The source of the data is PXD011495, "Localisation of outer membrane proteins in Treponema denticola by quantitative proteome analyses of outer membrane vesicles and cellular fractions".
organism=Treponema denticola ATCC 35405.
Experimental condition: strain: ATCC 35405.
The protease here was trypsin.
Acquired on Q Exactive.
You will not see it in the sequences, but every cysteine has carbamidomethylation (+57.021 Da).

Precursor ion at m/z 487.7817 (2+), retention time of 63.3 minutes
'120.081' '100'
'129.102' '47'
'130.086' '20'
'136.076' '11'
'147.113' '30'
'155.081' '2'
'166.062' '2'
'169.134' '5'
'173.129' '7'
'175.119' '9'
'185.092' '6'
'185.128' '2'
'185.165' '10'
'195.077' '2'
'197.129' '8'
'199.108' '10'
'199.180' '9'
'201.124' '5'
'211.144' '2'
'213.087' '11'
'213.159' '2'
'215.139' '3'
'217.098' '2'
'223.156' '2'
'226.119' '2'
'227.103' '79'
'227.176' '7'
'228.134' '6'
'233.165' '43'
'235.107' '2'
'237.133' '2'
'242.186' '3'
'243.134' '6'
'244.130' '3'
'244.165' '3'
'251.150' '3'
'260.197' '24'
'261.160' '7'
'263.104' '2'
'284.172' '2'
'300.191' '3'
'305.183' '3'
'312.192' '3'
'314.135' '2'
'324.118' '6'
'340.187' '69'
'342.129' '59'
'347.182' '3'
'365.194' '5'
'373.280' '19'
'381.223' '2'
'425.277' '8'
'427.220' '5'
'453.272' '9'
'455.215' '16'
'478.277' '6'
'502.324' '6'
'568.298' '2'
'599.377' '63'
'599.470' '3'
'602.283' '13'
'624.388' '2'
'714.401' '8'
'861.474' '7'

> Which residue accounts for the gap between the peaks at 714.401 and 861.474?
The separation is 147.073, consistent with phenylalanine (F) at residue mass 147.068.

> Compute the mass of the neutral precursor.
973.549 Da; that is (m/z − 1.00728) times 2.

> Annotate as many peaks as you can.
120.08 (imm F) | 227.10 (int. PE) | 340.19 (int. PEI) | 599.38 (y5) | 342.13 (int. DPE) | 129.10 (y1-18) | 233.17 (a2) | 147.11 (y1) | 260.20 (y2) | 130.09 (y1-17) | 373.28 (y3) | 455.22 (int. DPEI) | 602.28 (b5) | 213.09 (int. DP) | 199.11 (int. PE-28) | 453.27 (int. PEII) | 199.18 (int. II-28) | 714.40 (y6) | 227.18 (int. II) | 861.47 (y7) | 261.16 (b2) | 185.09 (int. DP-28) | 324.12 (int. DPE-18) | 502.32 (y4) | 243.13 (int. EI) | 242.19 (y2-18) | 215.14 (int. EI-28) | 300.19 (y5(2+)) | 263.10 (int. FD) | 235.11 (int. FD-28)

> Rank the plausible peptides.
1. IFDPEIIK (confidence 0.99)

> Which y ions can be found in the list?
y1, y2, y3, y4, y5, y6 and y7.